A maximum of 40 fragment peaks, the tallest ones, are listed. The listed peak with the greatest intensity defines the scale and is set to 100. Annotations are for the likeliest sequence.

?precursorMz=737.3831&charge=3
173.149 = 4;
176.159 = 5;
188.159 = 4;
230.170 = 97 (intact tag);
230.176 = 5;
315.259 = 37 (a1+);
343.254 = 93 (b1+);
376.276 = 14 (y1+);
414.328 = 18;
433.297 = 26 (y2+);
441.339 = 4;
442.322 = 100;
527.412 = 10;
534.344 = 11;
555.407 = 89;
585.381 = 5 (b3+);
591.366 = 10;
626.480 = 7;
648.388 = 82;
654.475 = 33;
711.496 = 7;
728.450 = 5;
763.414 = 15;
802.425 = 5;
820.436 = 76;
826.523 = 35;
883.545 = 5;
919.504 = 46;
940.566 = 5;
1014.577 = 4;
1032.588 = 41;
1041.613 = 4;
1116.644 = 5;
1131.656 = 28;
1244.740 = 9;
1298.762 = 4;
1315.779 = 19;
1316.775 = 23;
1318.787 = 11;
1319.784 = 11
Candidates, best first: {"(tmt)-LIEHC(cam)GFQDDVAYGK(tmt)": "high, 90%"}
PTMs: a TMT 6/10/11-plex tag on the N-terminus, carbamidomethylation on C5 and a TMT 6/10/11-plex tag on K15
Formula: C93[13C]8H154N22[15N]2O29S
Calculated mass: 2209.1243 Da
Precursor mass error: +1.4 ppm
Explained intensity: 27%
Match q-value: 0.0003
Species: Sus scrofa

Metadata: Taxon: Sus scrofa domesticus. Sample details: material: lung tissue; tmt mix: control and hydrogen sulfide inhalation lung samples; fraction: fraction 4. Enzyme: trypsin. The spectra come from Orbitrap Fusion Lumos, and fragmentation was by HCD.